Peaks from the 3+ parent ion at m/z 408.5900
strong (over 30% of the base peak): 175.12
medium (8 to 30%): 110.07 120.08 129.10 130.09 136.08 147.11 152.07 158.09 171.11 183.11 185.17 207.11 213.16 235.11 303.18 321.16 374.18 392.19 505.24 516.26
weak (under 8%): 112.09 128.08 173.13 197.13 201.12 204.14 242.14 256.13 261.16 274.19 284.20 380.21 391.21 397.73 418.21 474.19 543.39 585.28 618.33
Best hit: SK[Carbamidomethyl]THAVLVALK
Reliability: 25%
Competing matches: SKTH[Carbamidomethyl]AVLVALK (confidence 10%)
Too few site-determining ions to place the modification firmly.
Neutral mass: 1222.748 Da
Explained peaks (top candidate): 147.11 (y1); 543.39 (y5); 256.13 (b4++); 397.73 (b7++); 129.10 (y1-H2O); 130.09 (y1-NH3); 110.07 (imm H)

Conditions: The sample was sourced from Homo sapiens. Protein digestion was performed with trypsin. The spectra come from Q Exactive, and fragmentation was by HCD.